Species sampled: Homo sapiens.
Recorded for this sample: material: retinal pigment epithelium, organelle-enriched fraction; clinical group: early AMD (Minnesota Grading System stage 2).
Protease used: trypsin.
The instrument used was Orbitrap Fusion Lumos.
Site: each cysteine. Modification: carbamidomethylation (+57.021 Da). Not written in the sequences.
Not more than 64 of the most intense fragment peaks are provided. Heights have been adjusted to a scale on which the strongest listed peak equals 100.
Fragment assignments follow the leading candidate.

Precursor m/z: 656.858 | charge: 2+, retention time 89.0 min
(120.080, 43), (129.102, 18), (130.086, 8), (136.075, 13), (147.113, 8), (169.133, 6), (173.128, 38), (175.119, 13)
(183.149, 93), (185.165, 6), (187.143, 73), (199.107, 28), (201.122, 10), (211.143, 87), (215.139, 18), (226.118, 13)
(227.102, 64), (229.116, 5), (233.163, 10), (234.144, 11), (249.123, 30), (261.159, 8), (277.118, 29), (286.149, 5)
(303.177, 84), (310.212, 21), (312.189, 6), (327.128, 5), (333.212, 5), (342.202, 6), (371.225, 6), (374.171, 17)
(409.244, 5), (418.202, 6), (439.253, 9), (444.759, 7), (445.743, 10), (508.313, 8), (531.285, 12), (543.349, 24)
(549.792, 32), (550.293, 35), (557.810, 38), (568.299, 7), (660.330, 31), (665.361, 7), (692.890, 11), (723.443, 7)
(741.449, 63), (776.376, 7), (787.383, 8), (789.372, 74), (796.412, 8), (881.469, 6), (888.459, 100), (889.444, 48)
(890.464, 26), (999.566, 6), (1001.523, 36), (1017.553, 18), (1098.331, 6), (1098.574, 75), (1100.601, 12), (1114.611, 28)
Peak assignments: 175.119 is y1, 303.177 is y2, 418.202 is y3, 531.285 is y4, 660.330 is y5, 789.372 is y6, 1001.523 is y8, 1098.574 is y9, 549.792 is y9 2+, 215.139 is b2, 312.189 is b3, 286.149 is y2-NH3, 187.143 is a2, 310.212 is int. PLV, 342.202 is int. LVE, 439.253 is int. PLVE, 568.299 is int. PLVEE, 550.293 is y9 2+ isotope
Proposed peptide: TLPLVEEIDQR
Estimated confidence: 99%
Formula: C57H97N15O20
Cleavages seen: 8 of 10
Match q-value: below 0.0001
Protein's organism: Homo sapiens
Neutral mass: 1311.701 Da
Order taken from the database: T1-L2, L4-V5